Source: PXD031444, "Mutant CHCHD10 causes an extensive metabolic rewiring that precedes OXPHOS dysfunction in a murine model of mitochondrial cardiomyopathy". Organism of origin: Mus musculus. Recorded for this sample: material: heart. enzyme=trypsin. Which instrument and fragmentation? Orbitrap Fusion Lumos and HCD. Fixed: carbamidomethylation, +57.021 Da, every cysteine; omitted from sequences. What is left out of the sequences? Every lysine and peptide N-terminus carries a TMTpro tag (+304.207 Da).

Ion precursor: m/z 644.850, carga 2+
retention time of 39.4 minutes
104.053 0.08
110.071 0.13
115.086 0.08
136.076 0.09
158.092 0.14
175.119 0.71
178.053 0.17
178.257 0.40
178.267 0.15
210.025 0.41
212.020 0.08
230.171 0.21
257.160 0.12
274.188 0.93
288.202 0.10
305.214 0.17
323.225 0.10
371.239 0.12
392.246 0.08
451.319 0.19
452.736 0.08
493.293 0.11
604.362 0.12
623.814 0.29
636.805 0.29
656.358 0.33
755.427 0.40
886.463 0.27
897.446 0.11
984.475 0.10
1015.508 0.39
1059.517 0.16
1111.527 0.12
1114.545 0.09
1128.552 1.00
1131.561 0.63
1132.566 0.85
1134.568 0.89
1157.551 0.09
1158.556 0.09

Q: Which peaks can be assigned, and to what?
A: y1 +R at 175.119, y2 +V at 274.188, y7 at 897.446, b1 +S at 392.246, b2 +T at 493.293, b3 +Y at 656.358, b4 +V at 755.427, b5 +M at 886.463, b6 +E at 1015.508, y1-NH3 at 158.092, y2-NH3 at 257.160, M immonium at 104.053, Y immonium at 136.076, intact tag at 305.214

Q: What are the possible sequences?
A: STYVMEVR, very strong